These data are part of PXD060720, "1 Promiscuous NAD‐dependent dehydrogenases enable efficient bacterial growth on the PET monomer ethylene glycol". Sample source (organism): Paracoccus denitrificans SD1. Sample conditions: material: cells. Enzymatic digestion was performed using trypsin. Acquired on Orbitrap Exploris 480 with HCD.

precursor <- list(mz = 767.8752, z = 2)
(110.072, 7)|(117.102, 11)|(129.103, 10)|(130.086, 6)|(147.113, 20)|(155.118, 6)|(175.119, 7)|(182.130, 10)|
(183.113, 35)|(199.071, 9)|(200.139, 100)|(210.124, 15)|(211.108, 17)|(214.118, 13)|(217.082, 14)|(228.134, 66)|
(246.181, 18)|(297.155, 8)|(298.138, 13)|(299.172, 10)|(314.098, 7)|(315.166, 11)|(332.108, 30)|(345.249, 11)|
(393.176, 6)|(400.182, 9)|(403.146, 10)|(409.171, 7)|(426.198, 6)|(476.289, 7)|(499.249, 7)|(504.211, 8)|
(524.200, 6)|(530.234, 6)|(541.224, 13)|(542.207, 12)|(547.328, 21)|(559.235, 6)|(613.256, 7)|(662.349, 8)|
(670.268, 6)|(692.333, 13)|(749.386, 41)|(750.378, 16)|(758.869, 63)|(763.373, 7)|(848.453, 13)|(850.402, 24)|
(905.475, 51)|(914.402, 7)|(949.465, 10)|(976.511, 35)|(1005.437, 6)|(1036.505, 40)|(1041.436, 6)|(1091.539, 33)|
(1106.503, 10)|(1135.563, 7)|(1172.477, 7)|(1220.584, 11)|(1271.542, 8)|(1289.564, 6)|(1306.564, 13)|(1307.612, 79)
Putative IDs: {"QVSEDAGVSDAMVVK": 0.99}
Mods: none
Elemental formula: C63H107N17O25S
Share of listed intensity explained: 71%
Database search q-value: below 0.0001
Source protein: Transcriptional regulator, RpiR family (Pden_0250, A1AYM0)
Location: 46-60
Precursor neutral mass: 1533.736 Da
Peak assignments:
- y1, 147.113
- y2, 246.181
- y3, 345.249
- y4, 476.289
- y5, 547.328
- y6, 662.349
- y7, 749.386
- y8, 848.453
- y9, 905.475
- y10, 976.511
- y11, 1091.539
- y12, 1220.584
- y13, 1307.612
- b2, 228.134
- b3, 315.166
- b5, 559.235
- b13, 1289.564
- y1-18, 129.103
- y1-17, 130.086
- b2-18, 210.124
- b2-17, 211.108
- b3-18, 297.155
- b3-17, 298.138
- b4-18, 426.198
- b5-18, 541.224
- b5-17, 542.207
- b7-17, 670.268
- b12-18, 1172.477
- a2, 200.139
- precursor-18(2+), 758.869
- internal SE-18, 199.071
- internal SE, 217.082
- internal SED-18, 314.098
- internal SED, 332.108
- internal SEDA, 403.146